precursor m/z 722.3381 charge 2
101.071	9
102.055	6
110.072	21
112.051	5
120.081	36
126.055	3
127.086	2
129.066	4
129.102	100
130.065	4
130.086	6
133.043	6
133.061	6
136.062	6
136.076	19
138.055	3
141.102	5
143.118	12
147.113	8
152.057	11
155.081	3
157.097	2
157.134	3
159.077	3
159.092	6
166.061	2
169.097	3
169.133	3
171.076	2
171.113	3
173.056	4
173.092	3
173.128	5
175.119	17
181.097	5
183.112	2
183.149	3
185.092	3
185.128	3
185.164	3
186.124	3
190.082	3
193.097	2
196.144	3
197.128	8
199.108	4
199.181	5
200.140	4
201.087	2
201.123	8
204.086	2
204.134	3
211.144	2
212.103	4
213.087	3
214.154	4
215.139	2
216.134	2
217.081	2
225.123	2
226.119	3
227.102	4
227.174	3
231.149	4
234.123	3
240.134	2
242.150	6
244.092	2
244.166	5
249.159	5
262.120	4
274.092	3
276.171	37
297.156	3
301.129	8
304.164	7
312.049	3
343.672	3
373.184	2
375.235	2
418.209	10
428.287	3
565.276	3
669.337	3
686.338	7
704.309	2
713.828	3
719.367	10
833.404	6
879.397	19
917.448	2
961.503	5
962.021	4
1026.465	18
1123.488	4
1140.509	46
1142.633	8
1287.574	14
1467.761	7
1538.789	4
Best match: [Carbamidomethyl]-VFNFC[Carbamidomethyl]SQETVR, probability 85%
Modifications: carbamidomethylation on the N-terminus and carbamidomethylation on C5 | Formula: C62H94N18O20S | Calculated mass: 1442.6612 Da | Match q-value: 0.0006 | Organism: Mus musculus | Precursor neutral mass: 1442.662 Da
What each peak is:
101.071 → imm Q
102.055 → imm E
120.081 → imm F
129.102 → a1
133.043 → imm C(cam)
157.097 → b1
173.128 → internal-TV-CO
175.119 → y1
183.112 → internal-TV-H2O
201.123 → internal-TV
234.123 → internal-FN-CO
262.120 → internal-FN
276.171 → a2
304.164 → b2
375.235 → y3
418.209 → b3
565.276 → b4
713.828 → prec-NH3^2+
719.367 → y6
879.397 → y7
1026.465 → y8
1123.488 → y9-NH3
1140.509 → y9
1287.574 → y10

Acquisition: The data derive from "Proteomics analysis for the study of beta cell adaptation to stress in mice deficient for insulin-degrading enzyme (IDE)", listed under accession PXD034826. The sample was sourced from Mus musculus. Islets (~100 per mouse) lysed in RIPA, ethanol-precipitated, reduced/alkylated (TCEP/CAA), trypsin digested; nanoLC on 50 cm C18 column, 180 min gradient, Q Exactive Plus, top-10 data-dependent HCD, triplicate injections. Sample details: strain: NOD; material: pancreatic islets. Proteins were proteolysed with trypsin. The peak lists were processed by MaxQuant, which moves fragments of known charge to their 1+ m/z.